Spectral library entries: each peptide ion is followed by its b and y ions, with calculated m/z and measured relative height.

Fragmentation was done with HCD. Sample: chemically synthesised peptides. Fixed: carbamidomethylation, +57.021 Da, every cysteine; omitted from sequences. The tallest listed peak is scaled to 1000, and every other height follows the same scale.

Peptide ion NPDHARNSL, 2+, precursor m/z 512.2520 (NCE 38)
110.071 = 276 (H immonium)
132.102 = 360 (y1)
212.103 = 60 (b2)
219.134 = 58 (y2)
327.130 = 29 (b3)
349.191 = 263 (y6^2)
406.704 = 111 (y7^2)
455.230 = 170 (y8^2)
464.189 = 34 (b4)
489.278 = 118 (y4)
560.315 = 461 (y5)
697.374 = 1000 (y6)
812.401 = 292 (y7)

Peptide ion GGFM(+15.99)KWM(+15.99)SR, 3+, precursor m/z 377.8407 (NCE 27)
115.050 = 179 (b2)
175.119 = 64 (y1)
205.097 = 82 (y3^2)
262.119 = 54 (b3)
262.151 = 139 (y2)
298.136 = 17 (y4^2)
362.184 = 327 (y5^2)
409.186 = 186 (y3)
435.702 = 1000 (y6^2)
509.236 = 185 (y7^2)
537.747 = 24 (y8^2)
595.266 = 377 (y4)
723.361 = 154 (y5)
870.396 = 3 (y6)

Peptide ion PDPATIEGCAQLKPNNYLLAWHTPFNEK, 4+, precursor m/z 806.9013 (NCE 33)
147.113 = 274 (y1)
213.087 = 1000 (b2)
276.155 = 69 (y2)
310.140 = 126 (b3)
381.177 = 232 (b4)
390.198 = 136 (y3)
436.717 = 210 (y7^2)
482.225 = 121 (b5)
529.756 = 117 (y8^2)
537.267 = 52 (y4)
565.275 = 130 (y9^2)
595.309 = 112 (b6)
621.817 = 59 (y10^2)
634.320 = 894 (y5)
678.359 = 59 (y11^2)
691.343 = 44 (b13^2)
724.351 = 75 (b7)
735.367 = 521 (y6)
781.373 = 60 (b8)
815.411 = 51 (y20^3)
834.418 = 141 (y21^3)
872.426 = 488 (y7)
877.432 = 159 (y22^3)
915.127 = 98 (y23^3)
922.460 = 365 (y15^2)
948.809 = 155 (y24^3)
972.488 = 115 (y25^3)
1004.839 = 76 (y26^3)
1058.505 = 279 (y8)
1129.542 = 324 (y9)
1142.597 = 67 (y19^2)
1242.627 = 272 (y10)
1251.123 = 109 (y21^2)
1355.711 = 77 (y11)
1843.913 = 80 (y15)

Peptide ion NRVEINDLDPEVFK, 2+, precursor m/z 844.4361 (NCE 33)
147.113 = 117 (y1)
271.151 = 27 (b2)
294.181 = 296 (y2)
370.220 = 10 (b3)
393.250 = 107 (y3)
421.212 = 19 (b7^2)
477.754 = 6 (b8^2)
499.262 = 52 (b4)
522.292 = 16 (y4)
535.267 = 27 (b9^2)
583.794 = 25 (b10^2)
595.309 = 6 (y10^2)
612.346 = 41 (b5)
619.345 = 511 (y5)
648.315 = 11 (b11^2)
697.849 = 7 (b12^2)
709.364 = 4 (y12^2)
726.389 = 31 (b6)
734.372 = 15 (y6)
771.383 = 4 (b13^2)
841.416 = 232 (b7)
847.456 = 24 (y7)
954.500 = 68 (b8)
962.483 = 9 (y8)
1069.527 = 1000 (b9)
1076.526 = 15 (y9)
1166.580 = 6 (b10)
1189.610 = 9 (y10)
1295.623 = 200 (b11)
1318.652 = 6 (y11)
1394.691 = 83 (b12)
1417.721 = 7 (y12)
1541.759 = 24 (b13)

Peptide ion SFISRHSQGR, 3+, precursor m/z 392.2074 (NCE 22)
175.119 = 9 (y1)
224.119 = 5 (y4^2)
232.140 = 7 (y2)
235.108 = 118 (b2)
292.649 = 6 (y5^2)
364.696 = 21 (b6^2)
370.699 = 11 (y6^2)
414.215 = 310 (y7^2)
447.231 = 34 (y4)
470.757 = 1000 (y8^2)
544.291 = 76 (y9^2)
584.290 = 7 (y5)
728.384 = 6 (b6)

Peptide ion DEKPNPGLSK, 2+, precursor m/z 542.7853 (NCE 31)
147.113 = 229 (y1)
234.145 = 174 (y2)
245.077 = 114 (b2)
347.229 = 39 (y3)
420.751 = 264 (y8^2)
485.272 = 230 (y9^2)
501.303 = 279 (y5)
712.399 = 1000 (y7)
840.494 = 83 (y8)
851.426 = 77 (b8)

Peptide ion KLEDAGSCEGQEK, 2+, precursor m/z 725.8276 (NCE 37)
147.113 = 312 (y1)
242.186 = 344 (b2)
276.155 = 358 (y2)
371.229 = 290 (b3)
461.235 = 825 (y4)
495.713 = 230 (b9^2)
894.362 = 786 (y8)
965.399 = 561 (y9)
1080.426 = 676 (y10)
1209.469 = 1000 (y11)
1322.553 = 476 (y12)

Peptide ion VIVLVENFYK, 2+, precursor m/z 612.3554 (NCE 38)
147.113 = 157 (y1)
213.160 = 1000 (b2)
310.176 = 240 (y2)
312.228 = 225 (b3)
425.312 = 23 (b4)
457.245 = 216 (y3)
571.287 = 169 (y4)
700.330 = 203 (y5)
799.398 = 232 (y6)
912.483 = 196 (y7)
1011.551 = 137 (y8)

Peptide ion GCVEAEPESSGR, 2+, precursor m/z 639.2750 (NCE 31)
175.119 = 51 (y1)
218.059 = 527 (b2)
232.140 = 46 (y2)
317.128 = 171 (b3)
446.170 = 77 (b4)
517.208 = 59 (b5)
632.300 = 1000 (y6)
646.250 = 71 (b6)
761.342 = 271 (y7)
832.380 = 504 (y8)
961.422 = 623 (y9)
1060.491 = 241 (y10)

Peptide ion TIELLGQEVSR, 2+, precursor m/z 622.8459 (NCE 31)
175.119 = 35 (y1)
215.139 = 476 (b2)
262.151 = 62 (y2)
309.664 = 4 (y5^2)
344.182 = 396 (b3)
361.219 = 67 (y3)
394.717 = 35 (y7^2)
451.259 = 4 (y8^2)
457.266 = 161 (b4)
490.262 = 89 (y4)
570.350 = 15 (b5)
618.321 = 96 (y5)
675.342 = 1000 (y6)
788.426 = 580 (y7)
884.472 = 12 (b8)
901.510 = 383 (y8)
1030.553 = 771 (y9)

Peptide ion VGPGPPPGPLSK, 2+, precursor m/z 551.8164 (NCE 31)
147.113 = 436 (y1)
157.097 = 136 (b2)
234.145 = 141 (y2)
254.150 = 364 (b3)
311.171 = 127 (b4)
396.734 = 435 (y8^2)
473.771 = 1000 (y10^2)
502.282 = 432 (y11^2)
598.356 = 162 (y6)
695.409 = 457 (y7)
792.461 = 297 (y8)
849.483 = 354 (y9)

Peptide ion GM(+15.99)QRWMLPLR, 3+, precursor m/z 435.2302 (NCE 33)
175.119 = 827 (y1)
193.132 = 115 (y3^2)
288.203 = 150 (y2)
385.256 = 1000 (y3)
403.675 = 45 (b6^2)
408.233 = 33 (y6^2)
489.224 = 78 (b4)
498.340 = 264 (y4)
550.313 = 166 (y8^2)
629.380 = 83 (y5)
675.303 = 37 (b5)
806.344 = 70 (b6)

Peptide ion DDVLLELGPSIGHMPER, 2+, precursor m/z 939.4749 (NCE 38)
175.119 = 144 (y1)
231.061 = 231 (b2)
330.130 = 1000 (b3)
401.214 = 294 (y3)
443.214 = 340 (b4)
512.256 = 44 (y9^2)
532.255 = 117 (y4)
540.766 = 34 (y10^2)
556.298 = 102 (b5)
597.308 = 40 (y11^2)
669.314 = 69 (y5)
685.340 = 59 (b6)
726.335 = 241 (y6)
839.419 = 67 (y7)
926.451 = 50 (y8)
1023.504 = 439 (y9)
1080.526 = 738 (y10)
1193.609 = 362 (y11)
1322.652 = 261 (y12)
1435.736 = 140 (y13)
1548.820 = 11 (y14)